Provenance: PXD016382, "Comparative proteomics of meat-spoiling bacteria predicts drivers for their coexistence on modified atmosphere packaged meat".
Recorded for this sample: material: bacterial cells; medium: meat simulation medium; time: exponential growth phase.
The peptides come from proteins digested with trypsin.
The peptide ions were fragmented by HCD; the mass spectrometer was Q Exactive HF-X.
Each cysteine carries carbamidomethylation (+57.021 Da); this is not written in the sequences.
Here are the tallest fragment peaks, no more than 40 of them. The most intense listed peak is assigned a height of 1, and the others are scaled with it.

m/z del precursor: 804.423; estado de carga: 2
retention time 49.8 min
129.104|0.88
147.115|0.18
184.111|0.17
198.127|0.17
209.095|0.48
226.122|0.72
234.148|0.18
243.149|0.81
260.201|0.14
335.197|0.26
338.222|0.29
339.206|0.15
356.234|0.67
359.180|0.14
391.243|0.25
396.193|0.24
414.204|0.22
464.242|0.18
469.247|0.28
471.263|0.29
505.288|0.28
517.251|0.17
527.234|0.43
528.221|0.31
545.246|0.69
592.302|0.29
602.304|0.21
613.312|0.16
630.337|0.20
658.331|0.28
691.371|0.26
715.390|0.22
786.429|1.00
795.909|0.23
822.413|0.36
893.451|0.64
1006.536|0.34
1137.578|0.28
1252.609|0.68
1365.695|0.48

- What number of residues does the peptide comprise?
  The peptide has 14 residues.

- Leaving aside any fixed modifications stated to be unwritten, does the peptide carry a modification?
  No.

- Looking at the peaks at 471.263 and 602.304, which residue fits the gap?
  The step is 131.041; methionine (M) has residue mass 131.040 and matches it.

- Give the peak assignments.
  147.115 -> y(1) | 234.148 -> y(2) | 335.197 -> y(3) | 464.242 -> y(4) | 592.302 -> y(5) | 691.371 -> y(6) | 822.413 -> y(7) | 893.451 -> y(8) | 1006.536 -> y(9) | 1137.578 -> y(10) | 1252.609 -> y(11) | 1365.695 -> y(12) | 243.149 -> b(2) | 356.234 -> b(3) | 471.263 -> b(4) | 602.304 -> b(5) | 715.390 -> b(6) | 786.429 -> b(7) | 129.104 -> y(1)-H2O | 226.122 -> b(2)-NH3 | 338.222 -> b(3)-H2O | 339.206 -> b(3)-NH3 | 795.909 -> precursor-NH3++ | 359.180 -> MVQ internal

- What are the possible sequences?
  NKLDMLAMVQETSK - 0.99

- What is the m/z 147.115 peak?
  The annotation at m/z 147.115 is y(1), which stands for the last residue (K), charge 1+.

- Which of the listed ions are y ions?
  y1, y2, y3, y4, y5, y6, y7, y8, y9, y10, y11 and y12.

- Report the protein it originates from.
  UTP--glucose-1-phosphate uridylyltransferase (galU, A0A1D2LPG8, Brochothrix thermosphacta), residues 81 to 94 (shared; other genes: 1).

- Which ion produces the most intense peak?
  The peak at m/z 786.429 belongs to b(7), i.e. the first 7 residues (NKLDMLA), charge 1+.